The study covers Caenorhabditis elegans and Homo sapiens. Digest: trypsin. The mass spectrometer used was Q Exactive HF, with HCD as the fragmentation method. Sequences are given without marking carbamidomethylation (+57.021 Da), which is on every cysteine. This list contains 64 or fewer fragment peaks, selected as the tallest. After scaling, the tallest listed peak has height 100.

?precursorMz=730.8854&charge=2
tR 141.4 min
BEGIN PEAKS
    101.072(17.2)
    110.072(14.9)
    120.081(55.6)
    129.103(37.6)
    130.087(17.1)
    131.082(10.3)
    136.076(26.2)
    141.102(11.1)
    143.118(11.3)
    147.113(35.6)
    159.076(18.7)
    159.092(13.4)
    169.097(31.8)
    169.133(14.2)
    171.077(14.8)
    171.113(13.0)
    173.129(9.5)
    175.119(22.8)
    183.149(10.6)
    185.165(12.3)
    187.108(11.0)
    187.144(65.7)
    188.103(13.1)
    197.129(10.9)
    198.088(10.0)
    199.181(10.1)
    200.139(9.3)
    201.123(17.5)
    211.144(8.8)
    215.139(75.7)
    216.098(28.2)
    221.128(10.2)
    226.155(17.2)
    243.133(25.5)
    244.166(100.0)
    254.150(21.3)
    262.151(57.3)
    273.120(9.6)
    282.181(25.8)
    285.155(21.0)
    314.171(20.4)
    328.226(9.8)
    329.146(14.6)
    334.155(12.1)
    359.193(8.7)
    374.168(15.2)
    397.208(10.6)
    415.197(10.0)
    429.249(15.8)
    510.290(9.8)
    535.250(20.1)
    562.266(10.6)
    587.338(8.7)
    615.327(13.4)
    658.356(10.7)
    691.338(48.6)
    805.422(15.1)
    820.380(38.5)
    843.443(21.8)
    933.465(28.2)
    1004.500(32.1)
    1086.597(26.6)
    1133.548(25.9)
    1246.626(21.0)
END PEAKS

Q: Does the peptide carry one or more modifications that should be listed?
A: No modification to report.

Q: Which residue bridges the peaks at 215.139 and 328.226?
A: The spacing comes out at 113.087. That corresponds to leucine or isoleucine (L/I), residue mass 113.084.

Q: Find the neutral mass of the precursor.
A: Subtract 1.00728 from the m/z and multiply the result by 2: 1459.756 Da.

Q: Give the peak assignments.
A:
m/z 175.12: y1
m/z 262.15: y2
m/z 535.25: y5
m/z 691.34: y7
m/z 820.38: y8
m/z 933.47: y9
m/z 1004.50: y10
m/z 1133.55: y11
m/z 1246.63: y12
m/z 215.14: b2
m/z 328.23: b3
m/z 197.13: b2-18
m/z 510.29: b5-18
m/z 187.14: a2
m/z 314.17: internal LEA

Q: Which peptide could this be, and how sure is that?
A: TLLEALEGVASDSR - 99%

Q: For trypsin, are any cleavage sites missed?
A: Zero.

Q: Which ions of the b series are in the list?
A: b2 and b3.

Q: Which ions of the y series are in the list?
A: y1, y2, y5, y7, y8, y9, y10, y11 and y12.

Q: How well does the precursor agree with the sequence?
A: The calculated m/z is 730.8832, so the error is +3.0 ppm.